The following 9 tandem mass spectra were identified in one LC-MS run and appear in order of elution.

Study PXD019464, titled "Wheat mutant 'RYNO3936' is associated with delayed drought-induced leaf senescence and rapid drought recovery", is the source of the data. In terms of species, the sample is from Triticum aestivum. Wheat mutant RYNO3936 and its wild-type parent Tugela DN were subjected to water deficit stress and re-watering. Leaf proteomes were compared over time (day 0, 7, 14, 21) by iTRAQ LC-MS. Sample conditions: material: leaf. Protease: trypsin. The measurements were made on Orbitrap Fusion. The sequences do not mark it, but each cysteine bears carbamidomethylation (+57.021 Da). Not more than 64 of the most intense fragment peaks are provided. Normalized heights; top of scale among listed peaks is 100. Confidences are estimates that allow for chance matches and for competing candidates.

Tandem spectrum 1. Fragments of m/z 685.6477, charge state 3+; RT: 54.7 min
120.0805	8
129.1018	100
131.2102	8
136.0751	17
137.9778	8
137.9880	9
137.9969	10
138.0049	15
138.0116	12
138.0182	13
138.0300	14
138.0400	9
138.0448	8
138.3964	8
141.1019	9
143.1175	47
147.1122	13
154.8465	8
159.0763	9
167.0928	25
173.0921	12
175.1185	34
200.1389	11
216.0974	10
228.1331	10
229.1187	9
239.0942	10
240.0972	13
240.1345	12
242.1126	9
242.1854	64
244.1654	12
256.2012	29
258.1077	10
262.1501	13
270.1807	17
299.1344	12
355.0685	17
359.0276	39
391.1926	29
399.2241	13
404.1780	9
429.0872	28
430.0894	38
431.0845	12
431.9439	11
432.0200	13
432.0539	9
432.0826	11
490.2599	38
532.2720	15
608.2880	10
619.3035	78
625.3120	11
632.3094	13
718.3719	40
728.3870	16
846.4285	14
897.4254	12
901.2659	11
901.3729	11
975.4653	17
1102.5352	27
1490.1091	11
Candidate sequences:
1. STQSYQGGEAAEQVEVTDR, probability 90%
Marked peaks: 136.0751 = Imm-Y, 175.1185 = y1, 240.0972 = internal GEA-H2O, 258.1077 = internal GEA, 299.1344 = b3-H2O, 391.1926 = y3, 404.1780 = b4, 490.2599 = y4, 619.3035 = y5, 718.3719 = y6, 846.4285 = y7, 975.4653 = y8

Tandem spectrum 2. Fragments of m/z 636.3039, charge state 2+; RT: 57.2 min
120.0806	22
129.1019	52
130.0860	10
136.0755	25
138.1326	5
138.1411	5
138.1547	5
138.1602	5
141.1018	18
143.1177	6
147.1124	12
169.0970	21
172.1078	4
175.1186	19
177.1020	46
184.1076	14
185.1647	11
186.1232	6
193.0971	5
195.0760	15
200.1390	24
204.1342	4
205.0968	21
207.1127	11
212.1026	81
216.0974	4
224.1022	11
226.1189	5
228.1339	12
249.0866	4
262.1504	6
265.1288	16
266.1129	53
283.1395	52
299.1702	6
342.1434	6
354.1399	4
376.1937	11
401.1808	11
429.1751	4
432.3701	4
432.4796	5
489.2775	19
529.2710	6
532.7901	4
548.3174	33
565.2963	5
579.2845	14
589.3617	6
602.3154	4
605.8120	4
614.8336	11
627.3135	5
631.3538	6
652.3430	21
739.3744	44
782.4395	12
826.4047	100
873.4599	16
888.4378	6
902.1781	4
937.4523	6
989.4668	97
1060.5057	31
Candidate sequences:
1. NPAYSSYINSR, probability 99%
Marked peaks: 136.0755 = Imm-Y, 141.1018 = internal PA-CO, 169.0970 = internal PA, 175.1186 = y1, 184.1076 = a2, 195.0760 = b2-NH3, 200.1390 = internal IN-CO, 212.1026 = b2, 228.1339 = internal IN, 262.1504 = y2, 265.1288 = b3-H2O, 266.1129 = b3-NH3, 283.1395 = b3, 376.1937 = y3, 429.1751 = b4-NH3, 489.2775 = y4, 579.2845 = y10++, 652.3430 = y5, 739.3744 = y6, 826.4047 = y7, 989.4668 = y8, 1060.5057 = y9

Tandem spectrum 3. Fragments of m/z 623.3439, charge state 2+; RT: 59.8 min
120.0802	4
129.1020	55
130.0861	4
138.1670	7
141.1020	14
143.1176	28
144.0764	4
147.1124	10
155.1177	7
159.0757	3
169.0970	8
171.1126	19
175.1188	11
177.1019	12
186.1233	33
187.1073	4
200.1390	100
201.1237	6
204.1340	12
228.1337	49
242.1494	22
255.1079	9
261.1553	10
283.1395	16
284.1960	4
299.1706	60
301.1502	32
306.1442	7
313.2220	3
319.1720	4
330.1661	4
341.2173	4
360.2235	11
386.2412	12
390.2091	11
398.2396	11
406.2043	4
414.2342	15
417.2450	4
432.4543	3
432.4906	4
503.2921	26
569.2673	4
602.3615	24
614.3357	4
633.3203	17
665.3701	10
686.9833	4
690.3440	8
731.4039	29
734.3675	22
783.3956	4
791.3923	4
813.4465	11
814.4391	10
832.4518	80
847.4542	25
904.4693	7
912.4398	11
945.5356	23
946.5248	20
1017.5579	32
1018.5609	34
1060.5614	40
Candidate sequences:
1. GKDITEVIASGR, probability 99%
Marked peaks: 169.0970 = b2-NH3, 175.1188 = y1, 186.1233 = b2, 283.1395 = b3-H2O, 284.1960 = internal VIA, 301.1502 = b3, 319.1720 = y3, 330.1661 = internal DIT, 386.2412 = a4, 390.2091 = y4, 414.2342 = b4, 503.2921 = y5, 602.3615 = y6, 614.3357 = precursor-H2O++, 731.4039 = y7, 814.4391 = y8-H2O, 832.4518 = y8, 945.5356 = y9, 1060.5614 = y10

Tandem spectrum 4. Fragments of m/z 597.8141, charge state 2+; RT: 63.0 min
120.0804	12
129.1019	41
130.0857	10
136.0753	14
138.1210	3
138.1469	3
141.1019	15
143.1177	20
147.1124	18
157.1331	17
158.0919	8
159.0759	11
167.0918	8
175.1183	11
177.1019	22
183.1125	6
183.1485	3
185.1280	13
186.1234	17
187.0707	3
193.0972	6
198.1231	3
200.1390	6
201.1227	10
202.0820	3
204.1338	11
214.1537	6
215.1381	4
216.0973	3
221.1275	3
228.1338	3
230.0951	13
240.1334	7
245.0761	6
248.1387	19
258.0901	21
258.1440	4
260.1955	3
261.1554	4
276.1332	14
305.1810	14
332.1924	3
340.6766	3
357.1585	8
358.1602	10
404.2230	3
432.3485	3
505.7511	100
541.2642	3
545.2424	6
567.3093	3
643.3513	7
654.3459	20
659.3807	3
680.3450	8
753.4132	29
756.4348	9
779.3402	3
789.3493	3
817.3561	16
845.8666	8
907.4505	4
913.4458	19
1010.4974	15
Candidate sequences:
1. LAPCVSYVTGK, probability 99%
Marked peaks: 129.1019 = y1-H2O, 130.0857 = y1-NH3, 136.0753 = Imm-Y, 147.1124 = y1, 157.1331 = a2, 159.0759 = internal TG, 183.1125 = internal VT-H2O, 185.1280 = b2, 186.1234 = y2-H2O, 201.1227 = internal VT, 204.1338 = y2, 230.0951 = internal PC-CO, 240.1334 = internal VTG-H2O, 258.0901 = internal PC, 258.1440 = internal VTG, 305.1810 = y3, 357.1585 = internal PCV, 505.7511 = y9++, 541.2642 = y10++, 567.3093 = y5, 654.3459 = y6, 753.4132 = y7, 913.4458 = y8, 1010.4974 = y9

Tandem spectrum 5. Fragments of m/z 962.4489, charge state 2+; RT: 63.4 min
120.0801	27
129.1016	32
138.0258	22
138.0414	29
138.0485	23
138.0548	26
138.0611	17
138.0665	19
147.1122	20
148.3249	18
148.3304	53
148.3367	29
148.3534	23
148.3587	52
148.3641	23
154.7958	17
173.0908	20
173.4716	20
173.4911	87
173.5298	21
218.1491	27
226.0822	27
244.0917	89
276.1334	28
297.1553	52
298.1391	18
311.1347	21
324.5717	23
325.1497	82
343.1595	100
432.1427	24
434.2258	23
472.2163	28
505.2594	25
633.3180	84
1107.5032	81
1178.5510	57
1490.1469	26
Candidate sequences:
1. ENVFQQAGGNM[+15.9949]VGAATDAK, probability 99%
Marked peaks: 120.0801 = Imm-F, 129.1016 = y1-H2O, 147.1122 = y1, 173.0908 = internal AT, 218.1491 = y2, 226.0822 = b2-H2O, 244.0917 = b2, 276.1334 = internal FQ, 325.1497 = b3-H2O, 343.1595 = b3, 434.2258 = y4, 472.2163 = b4-H2O, 505.2594 = y5, 633.3180 = y7, 1107.5032 = y12, 1178.5510 = y13

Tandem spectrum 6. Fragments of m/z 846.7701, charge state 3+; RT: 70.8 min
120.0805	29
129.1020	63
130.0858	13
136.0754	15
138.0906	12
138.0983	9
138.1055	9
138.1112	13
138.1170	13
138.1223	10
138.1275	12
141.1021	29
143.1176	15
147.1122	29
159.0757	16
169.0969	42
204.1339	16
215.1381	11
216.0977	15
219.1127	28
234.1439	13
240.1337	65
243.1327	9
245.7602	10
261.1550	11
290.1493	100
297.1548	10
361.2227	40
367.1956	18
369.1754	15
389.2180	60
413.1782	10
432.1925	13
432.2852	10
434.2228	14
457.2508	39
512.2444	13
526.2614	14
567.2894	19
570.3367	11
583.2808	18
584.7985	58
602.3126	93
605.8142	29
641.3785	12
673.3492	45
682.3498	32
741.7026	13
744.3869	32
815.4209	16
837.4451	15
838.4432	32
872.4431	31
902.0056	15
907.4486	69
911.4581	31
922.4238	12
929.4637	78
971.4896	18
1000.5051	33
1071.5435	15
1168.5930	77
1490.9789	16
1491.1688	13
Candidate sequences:
1. FAAVPSGGGGVAVSAAAPAAGGAAAPAAESK, probability 99%
Marked peaks: 120.0805 = Imm-F, 129.1020 = y1-H2O, 130.0858 = y1-NH3, 141.1021 = internal AP-CO, 147.1122 = y1, 159.0757 = internal SA, 169.0969 = internal AP, 219.1127 = b2, 234.1439 = y2, 240.1337 = internal AAP, 290.1493 = b3, 297.1548 = internal PAAG, 361.2227 = a4, 369.1754 = internal PAAE, 389.2180 = b4, 413.1782 = internal PSGGGG, 434.2228 = y4, 584.7985 = y14++, 602.3126 = y6, 673.3492 = y7, 682.3498 = y17-H2O++, 744.3869 = y8, 815.4209 = y9, 872.4431 = y10, 911.4581 = y11-H2O, 929.4637 = y11, 971.4896 = b12, 1000.5051 = y12, 1071.5435 = y13, 1168.5930 = y14

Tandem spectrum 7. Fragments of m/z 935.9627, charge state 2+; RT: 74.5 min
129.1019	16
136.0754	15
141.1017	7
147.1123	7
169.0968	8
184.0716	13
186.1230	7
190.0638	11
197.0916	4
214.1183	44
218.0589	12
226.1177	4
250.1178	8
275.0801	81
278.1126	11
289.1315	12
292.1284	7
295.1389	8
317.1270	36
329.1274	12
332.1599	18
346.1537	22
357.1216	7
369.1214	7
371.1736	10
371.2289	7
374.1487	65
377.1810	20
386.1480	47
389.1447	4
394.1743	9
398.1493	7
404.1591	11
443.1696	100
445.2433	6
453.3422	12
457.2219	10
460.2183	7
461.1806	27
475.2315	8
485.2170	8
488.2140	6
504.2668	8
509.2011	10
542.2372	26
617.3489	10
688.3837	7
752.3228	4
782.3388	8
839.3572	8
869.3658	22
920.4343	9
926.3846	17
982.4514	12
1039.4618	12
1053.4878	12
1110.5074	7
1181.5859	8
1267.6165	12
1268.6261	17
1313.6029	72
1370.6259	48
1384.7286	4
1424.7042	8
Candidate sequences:
1. VNYAGVSTNNYALDEIK, probability 90%
Marked peaks: 129.1019 = y1-H2O, 136.0754 = Imm-Y, 147.1123 = y1, 186.1230 = a2, 197.0916 = b2-NH3, 214.1183 = b2, 371.2289 = y3-H2O, 377.1810 = b3, 488.2140 = b5-NH3, 504.2668 = y4, 617.3489 = y5, 688.3837 = y6, 1267.6165 = y11, 1268.6261 = y11 13C

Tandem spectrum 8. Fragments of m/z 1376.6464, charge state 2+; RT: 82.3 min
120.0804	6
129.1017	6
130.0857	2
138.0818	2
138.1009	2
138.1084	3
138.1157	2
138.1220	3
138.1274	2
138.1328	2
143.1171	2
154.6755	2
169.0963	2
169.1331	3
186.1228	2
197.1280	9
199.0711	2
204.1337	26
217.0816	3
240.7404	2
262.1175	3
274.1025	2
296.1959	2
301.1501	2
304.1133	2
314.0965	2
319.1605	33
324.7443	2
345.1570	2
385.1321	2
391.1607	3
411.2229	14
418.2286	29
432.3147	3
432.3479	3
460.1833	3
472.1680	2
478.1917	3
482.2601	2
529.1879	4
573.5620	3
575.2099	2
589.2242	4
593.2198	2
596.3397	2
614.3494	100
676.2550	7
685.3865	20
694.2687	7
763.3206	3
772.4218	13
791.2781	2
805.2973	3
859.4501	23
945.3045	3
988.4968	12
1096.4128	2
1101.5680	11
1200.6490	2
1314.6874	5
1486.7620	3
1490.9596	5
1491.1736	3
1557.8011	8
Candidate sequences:
1. TDSEGGFESDAVATANVLESSAPVVDGK, probability 99%
Marked peaks: 120.0804 = Imm-F, 129.1017 = y1-H2O, 130.0857 = y1-NH3, 169.0963 = internal AP, 169.1331 = internal PV-CO, 186.1228 = y2-H2O, 197.1280 = internal PV, 199.0711 = b2-H2O, 204.1337 = y2, 217.0816 = b2, 262.1175 = internal GGF, 274.1025 = internal SEG, 296.1959 = internal PVV, 301.1501 = y3-H2O, 304.1133 = b3, 319.1605 = y3, 391.1607 = internal EGGF, 411.2229 = internal PVVD, 418.2286 = y4, 472.1680 = b5-H2O, 529.1879 = b6-H2O, 596.3397 = y6-H2O, 614.3494 = y6, 676.2550 = b7-H2O, 685.3865 = y7, 694.2687 = b7, 772.4218 = y8, 805.2973 = b8-H2O, 859.4501 = y9, 988.4968 = y10, 1096.4128 = b11, 1101.5680 = y11, 1200.6490 = y12, 1314.6874 = y13, 1486.7620 = y15, 1557.8011 = y16

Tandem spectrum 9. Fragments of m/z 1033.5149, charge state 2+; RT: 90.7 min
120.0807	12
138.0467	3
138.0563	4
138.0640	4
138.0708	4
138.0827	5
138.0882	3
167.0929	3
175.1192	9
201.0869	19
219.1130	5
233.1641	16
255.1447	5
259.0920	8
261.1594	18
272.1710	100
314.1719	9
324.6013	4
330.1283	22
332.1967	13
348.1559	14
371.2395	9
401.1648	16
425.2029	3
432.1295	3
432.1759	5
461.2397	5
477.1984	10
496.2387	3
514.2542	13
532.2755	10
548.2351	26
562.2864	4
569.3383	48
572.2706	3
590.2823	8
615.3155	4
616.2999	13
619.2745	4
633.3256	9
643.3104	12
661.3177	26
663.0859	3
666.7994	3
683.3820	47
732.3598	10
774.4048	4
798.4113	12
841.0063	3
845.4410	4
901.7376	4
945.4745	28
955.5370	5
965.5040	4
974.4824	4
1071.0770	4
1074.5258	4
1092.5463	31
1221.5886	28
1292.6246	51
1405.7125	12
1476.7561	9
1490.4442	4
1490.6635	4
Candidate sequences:
1. IFAEEAIAEFFDNPTVPR, probability 99%
Marked peaks: 120.0807 = Imm-F, 175.1192 = y1, 201.0869 = internal AE, 219.1130 = internal FA, 233.1641 = a2, 255.1447 = y2-NH3, 259.0920 = internal EE, 261.1594 = b2, 272.1710 = y2, 314.1719 = internal EAI, 330.1283 = internal AEE, 332.1967 = b3, 348.1559 = internal FAE, 371.2395 = y3, 401.1648 = internal AEEA, 461.2397 = b4, 477.1984 = internal FAEE, 562.2864 = a5, 569.3383 = y5, 572.2706 = b5-H2O, 590.2823 = b5, 633.3256 = a6, 643.3104 = b6-H2O, 661.3177 = b6, 683.3820 = y6, 774.4048 = b7, 798.4113 = y7, 845.4410 = b8, 945.4745 = y8, 974.4824 = b9, 1074.5258 = y9-H2O, 1092.5463 = y9, 1221.5886 = y10, 1292.6246 = y11, 1405.7125 = y12, 1476.7561 = y13